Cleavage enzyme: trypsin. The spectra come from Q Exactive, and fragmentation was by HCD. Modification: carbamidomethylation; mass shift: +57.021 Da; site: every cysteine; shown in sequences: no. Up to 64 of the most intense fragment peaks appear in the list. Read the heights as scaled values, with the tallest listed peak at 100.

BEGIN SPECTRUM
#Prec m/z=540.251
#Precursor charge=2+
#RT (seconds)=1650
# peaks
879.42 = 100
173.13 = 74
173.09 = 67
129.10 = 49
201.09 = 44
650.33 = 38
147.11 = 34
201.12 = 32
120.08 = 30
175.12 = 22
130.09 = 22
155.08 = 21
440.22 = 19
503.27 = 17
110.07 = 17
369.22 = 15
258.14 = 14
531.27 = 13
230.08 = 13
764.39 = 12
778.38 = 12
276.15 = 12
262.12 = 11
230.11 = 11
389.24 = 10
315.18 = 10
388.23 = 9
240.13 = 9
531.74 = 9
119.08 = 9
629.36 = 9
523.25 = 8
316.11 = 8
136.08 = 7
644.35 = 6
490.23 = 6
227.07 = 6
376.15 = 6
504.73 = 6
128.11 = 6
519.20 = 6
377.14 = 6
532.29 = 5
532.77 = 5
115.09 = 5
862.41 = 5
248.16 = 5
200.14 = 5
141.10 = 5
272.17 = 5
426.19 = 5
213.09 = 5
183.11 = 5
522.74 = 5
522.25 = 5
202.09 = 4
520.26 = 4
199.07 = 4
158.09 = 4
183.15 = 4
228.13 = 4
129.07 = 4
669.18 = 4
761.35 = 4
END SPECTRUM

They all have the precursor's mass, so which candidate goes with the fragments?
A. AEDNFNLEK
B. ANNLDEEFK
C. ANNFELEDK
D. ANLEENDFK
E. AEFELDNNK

Chosen: A (AEDNFNLEK). A count of matched b and y ions gives 10 for A, 2 for B, 2 for C, 3 for D and 6 for E.

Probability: 0.99
What each peak is: 147.11 -> y1, 276.15 -> y2, 389.24 -> y3, 503.27 -> y4, 764.39 -> y6, 879.42 -> y7, 440.22 -> y7++, 504.73 -> y8++, 201.09 -> b2, 316.11 -> b3, 129.10 -> y1-H2O, 130.09 -> y1-NH3, 258.14 -> y2-H2O, 173.09 -> a2, 531.74 -> p-NH3++, 200.14 -> int(NL-CO), 228.13 -> int(NL), 230.08 -> int(DN), 262.12 -> int(NF), 377.14 -> int(DNF), 120.08 -> F immonium